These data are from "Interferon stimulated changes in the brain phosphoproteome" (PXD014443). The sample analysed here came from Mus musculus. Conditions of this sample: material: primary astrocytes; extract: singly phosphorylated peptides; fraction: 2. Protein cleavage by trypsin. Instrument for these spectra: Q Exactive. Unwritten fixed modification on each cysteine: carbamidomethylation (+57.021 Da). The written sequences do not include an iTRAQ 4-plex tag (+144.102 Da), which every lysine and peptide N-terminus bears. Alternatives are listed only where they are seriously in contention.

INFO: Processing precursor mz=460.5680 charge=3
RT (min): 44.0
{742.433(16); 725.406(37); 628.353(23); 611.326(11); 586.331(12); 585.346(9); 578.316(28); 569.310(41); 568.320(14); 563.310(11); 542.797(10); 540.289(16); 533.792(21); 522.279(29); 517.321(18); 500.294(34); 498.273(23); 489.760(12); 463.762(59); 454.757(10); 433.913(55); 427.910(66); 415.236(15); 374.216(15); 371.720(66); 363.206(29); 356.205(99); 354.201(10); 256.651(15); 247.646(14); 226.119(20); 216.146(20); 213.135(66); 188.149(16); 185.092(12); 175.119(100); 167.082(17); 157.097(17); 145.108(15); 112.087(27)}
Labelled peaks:
* 175.119 = y1 +R
* 517.321 = y4 +SVR
* 742.433 = y6 +PQ
* 371.720 = y6²⁺
* 415.236 = y7²⁺ +S
* 463.762 = y8²⁺ +P
* 216.146 = b1 +A
* 500.294 = y4-NH3
* 628.353 = y5-NH3
* 725.406 = y6-NH3
* 363.206 = y6-NH3²⁺
* 454.757 = y8-H2O²⁺
* 498.273 = y9-H3PO4²⁺
* 533.792 = y10-H3PO4²⁺
* 356.205 = b3-H3PO4
* 540.289 = b5-H3PO4
* 188.149 = a1
* 427.910 = precursor-H3PO4³⁺
* 157.097 = internal-PS-CO
* 167.082 = internal-PS-H2O
* 185.092 = internal-PS
* 226.119 = internal-PQ
* 568.320 = internal-PQSVR
* 112.087 = Imm-R-NH3
* 145.108 = whole tag
Best candidate: AAS(ph)PSPQSVRR, more likely than not, 70% or AASPS(ph)PQSVRR, less likely, 30%
The doubt is over which residue is modified.
Protein: Serine/arginine repetitive matrix protein 1 (Srrm1, Q52KI8) | Position in protein: 777-787 | Protein's organism: Mus musculus | Measured neutral mass: 1378.682 Da